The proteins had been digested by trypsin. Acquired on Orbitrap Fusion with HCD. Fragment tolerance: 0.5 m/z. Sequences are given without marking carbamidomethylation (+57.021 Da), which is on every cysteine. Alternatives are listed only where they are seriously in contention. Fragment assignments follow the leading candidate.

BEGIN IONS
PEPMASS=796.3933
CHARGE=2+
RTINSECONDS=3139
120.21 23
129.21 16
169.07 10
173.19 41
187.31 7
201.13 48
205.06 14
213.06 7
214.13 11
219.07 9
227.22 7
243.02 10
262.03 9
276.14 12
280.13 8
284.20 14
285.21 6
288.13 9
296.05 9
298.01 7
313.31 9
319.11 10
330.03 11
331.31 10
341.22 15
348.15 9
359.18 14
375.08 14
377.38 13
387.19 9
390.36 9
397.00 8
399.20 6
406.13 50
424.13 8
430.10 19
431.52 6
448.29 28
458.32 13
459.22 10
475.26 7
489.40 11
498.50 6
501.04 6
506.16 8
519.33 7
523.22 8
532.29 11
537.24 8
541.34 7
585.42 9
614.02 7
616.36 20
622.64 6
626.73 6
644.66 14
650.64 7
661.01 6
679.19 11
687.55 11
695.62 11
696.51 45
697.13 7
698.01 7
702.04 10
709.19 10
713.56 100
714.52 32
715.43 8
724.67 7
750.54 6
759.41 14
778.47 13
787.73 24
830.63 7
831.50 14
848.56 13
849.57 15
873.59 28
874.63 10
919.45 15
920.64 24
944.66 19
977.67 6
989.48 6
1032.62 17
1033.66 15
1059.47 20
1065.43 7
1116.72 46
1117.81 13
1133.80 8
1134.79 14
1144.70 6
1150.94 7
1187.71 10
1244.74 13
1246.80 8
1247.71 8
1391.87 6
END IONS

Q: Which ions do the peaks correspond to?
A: 120.21 imm. F, 129.21 y1-H2O, 173.19 a2, 201.13 b2, 319.11 y3, 348.15 b3, 377.38 a4, 387.19 b4-H2O, 406.13 y4, 448.29 a5, 458.32 b5-H2O, 519.33 y5, 616.36 y6, 696.51 y14^2, 713.56 y7, 714.52 y7 iso1, 787.73 precursor-H2O^2, 873.59 y8, 874.63 y8 iso1, 944.66 y9, 1059.47 y10, 1116.72 y11, 1117.81 y11 iso1, 1187.71 y12, 1244.74 y13, 1391.87 y14

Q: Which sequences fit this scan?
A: TVFGAGDACPPISATK, secure, 99%